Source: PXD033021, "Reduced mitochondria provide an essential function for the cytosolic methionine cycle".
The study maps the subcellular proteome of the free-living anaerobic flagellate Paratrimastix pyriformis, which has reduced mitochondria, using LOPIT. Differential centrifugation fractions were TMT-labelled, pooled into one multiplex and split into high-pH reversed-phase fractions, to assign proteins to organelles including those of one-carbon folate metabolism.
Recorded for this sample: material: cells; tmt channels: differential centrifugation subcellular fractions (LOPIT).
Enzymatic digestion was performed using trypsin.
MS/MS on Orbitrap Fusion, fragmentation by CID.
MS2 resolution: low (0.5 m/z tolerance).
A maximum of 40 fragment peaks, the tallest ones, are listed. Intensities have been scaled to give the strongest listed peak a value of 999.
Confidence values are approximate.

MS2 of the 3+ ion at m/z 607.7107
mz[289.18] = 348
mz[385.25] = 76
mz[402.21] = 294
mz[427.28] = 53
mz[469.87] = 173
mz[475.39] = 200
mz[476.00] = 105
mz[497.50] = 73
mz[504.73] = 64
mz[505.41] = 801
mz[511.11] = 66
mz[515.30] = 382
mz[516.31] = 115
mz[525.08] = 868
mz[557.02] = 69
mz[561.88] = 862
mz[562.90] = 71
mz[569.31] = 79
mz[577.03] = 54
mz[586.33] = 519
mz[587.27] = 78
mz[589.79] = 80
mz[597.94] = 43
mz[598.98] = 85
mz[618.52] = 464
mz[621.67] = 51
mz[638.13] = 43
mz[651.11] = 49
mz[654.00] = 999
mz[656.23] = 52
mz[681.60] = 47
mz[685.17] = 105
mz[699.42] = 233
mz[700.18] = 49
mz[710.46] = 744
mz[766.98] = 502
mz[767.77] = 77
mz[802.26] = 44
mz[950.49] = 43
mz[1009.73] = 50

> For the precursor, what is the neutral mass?
With 1.00728 as the proton mass, (m/z − 1.00728) × 3 = 1820.110 Da.

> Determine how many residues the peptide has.
Number of residues: 16.

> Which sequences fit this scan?
- (+229.16)-EVVAGPVGALLAILNR	confident, 99%

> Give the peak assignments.
654.00  b12²⁺
561.88  b10²⁺
505.41  b9²⁺
710.46  b13²⁺
586.33  y5
766.98  b14²⁺
618.52  b11²⁺
515.30  y4
289.18  y2
402.21  y3
699.42  y6
469.87  b8²⁺
516.31  y4+i
587.27  y5+i
385.25  y3-NH3

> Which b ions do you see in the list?
b8, b9, b10, b11, b12, b13 and b14.

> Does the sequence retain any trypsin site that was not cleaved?
Zero missed sites.

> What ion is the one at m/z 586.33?
Peak at m/z 586.33, assigned y5: the last 5 residues (AILNR), charge 1+.